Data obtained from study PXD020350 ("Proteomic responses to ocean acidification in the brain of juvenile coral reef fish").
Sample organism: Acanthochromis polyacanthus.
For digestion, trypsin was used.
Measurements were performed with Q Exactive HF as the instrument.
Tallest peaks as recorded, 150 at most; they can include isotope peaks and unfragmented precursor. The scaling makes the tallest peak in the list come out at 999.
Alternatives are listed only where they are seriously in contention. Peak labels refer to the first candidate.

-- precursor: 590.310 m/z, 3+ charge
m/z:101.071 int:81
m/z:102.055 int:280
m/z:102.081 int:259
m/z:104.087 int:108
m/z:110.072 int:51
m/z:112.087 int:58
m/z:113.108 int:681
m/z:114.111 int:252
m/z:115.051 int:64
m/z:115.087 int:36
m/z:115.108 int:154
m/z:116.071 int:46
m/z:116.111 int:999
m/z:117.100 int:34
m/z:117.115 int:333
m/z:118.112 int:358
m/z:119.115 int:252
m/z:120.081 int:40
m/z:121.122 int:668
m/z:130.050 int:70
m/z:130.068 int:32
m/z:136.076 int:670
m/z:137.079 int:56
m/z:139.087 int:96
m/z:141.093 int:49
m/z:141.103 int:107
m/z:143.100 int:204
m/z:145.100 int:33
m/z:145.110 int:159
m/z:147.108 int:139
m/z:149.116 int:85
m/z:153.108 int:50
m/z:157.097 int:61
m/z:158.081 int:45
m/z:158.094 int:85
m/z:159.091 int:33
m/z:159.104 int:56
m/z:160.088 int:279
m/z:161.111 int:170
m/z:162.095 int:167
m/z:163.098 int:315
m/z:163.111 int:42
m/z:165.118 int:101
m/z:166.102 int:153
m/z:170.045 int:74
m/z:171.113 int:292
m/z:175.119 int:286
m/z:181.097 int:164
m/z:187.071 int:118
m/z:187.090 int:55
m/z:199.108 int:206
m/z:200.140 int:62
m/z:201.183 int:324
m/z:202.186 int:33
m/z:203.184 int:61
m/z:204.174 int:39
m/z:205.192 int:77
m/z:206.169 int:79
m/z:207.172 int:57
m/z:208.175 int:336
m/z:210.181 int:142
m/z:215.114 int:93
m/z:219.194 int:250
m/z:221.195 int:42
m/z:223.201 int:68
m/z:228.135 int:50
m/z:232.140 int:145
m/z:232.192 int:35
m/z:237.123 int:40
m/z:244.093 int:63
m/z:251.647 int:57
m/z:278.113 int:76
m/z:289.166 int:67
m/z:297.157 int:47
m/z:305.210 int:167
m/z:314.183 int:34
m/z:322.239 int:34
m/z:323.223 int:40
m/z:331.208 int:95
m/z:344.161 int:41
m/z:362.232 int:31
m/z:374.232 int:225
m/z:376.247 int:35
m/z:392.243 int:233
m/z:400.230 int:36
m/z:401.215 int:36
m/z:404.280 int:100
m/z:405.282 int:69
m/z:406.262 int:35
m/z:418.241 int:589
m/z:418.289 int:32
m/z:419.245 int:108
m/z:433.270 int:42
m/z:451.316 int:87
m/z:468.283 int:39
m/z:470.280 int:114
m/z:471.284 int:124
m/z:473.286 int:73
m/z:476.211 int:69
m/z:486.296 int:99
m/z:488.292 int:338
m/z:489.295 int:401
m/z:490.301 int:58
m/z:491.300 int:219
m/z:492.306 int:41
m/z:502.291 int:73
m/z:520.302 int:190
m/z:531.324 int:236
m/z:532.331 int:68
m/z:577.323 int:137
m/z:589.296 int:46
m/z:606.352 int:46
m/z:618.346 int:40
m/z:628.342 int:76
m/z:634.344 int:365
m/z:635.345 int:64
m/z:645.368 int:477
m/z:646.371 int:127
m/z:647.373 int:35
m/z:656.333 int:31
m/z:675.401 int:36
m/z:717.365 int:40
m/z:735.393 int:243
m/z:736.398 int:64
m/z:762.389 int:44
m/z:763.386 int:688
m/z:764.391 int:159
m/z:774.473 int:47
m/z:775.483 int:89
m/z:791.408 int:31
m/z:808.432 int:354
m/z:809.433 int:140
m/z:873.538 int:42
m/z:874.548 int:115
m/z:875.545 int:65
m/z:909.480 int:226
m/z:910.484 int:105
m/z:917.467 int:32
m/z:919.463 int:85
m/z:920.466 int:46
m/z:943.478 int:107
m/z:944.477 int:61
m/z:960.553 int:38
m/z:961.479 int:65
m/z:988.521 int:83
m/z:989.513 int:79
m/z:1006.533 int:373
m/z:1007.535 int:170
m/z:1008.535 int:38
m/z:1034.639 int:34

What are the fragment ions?
y1 +R 175.119
y2 +G 232.140
y3 +V 331.208
y4 +S 418.241
y5 +I 531.324
y6 +N 645.368
y7 +Y 808.432
y8 +T 909.480
y9 +P 1006.533
b1 +[iTRAQ8plex]-S 392.243
b2 +Q 520.302
b3 +G 577.323
b4 +G 634.344
b5 +E 763.386
b7 +PT 961.479
y1-17 158.094
y2-17 215.114
y3-17 314.183
y4-18 400.230
y4-17 401.215
y6-17 628.342
y7-17 791.408
y9-18 988.521
b2-18 502.291
b7-18 943.478
a4 606.352
a5 735.393
internal GGE 244.093
internal PTYN 476.211
internal PTYNI 589.296
imm. Q 101.071
imm. E 102.055
imm. R-17 112.087
imm. Y 136.076
tag ion 305.210
reporter 113.108
reporter 114.111
reporter 115.108
reporter 116.111
reporter 117.115
reporter 118.112
reporter 119.115
reporter 121.122
imm. Y isotope 137.079
y4 isotope 419.245
y5 isotope 532.331
b4 isotope 635.345
y6 isotope 646.371
y6 2nd isotope 647.373
a5 isotope 736.398
b5 isotope 764.391
y7 isotope 809.433
y8 isotope 910.484
b7-18 isotope 944.477
y9 isotope 1007.535
y9 2nd isotope 1008.535

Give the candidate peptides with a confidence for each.
[iTRAQ8plex]-SQGGEPTYNISVGR [99%]